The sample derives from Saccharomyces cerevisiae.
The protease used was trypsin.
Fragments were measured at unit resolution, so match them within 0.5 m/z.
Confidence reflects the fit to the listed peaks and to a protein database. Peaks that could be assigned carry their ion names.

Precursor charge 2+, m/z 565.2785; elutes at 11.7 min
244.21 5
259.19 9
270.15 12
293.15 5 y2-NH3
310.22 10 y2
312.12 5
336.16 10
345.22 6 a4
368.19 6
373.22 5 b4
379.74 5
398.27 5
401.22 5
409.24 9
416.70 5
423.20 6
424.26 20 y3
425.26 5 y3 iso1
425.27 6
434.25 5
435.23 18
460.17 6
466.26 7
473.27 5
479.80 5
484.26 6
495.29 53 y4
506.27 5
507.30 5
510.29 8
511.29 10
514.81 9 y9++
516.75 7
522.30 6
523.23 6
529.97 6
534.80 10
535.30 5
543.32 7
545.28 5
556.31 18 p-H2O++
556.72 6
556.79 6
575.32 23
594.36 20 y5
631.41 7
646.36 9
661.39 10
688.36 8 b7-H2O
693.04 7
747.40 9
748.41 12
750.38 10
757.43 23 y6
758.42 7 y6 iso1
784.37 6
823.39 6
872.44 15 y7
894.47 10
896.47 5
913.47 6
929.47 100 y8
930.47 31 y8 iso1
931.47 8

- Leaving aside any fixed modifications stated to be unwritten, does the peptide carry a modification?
  No reportable modification.

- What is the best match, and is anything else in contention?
  TVGDYVANYK
Assignment confidence: confident, 99%

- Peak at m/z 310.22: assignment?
  The m/z 310.22 peak is y2, meaning the last 2 residues (YK), charge 1+.

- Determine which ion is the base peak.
  m/z 929.47 represents y8, namely the last 8 residues (GDYVANYK), charge 1+.

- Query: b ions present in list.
  b4.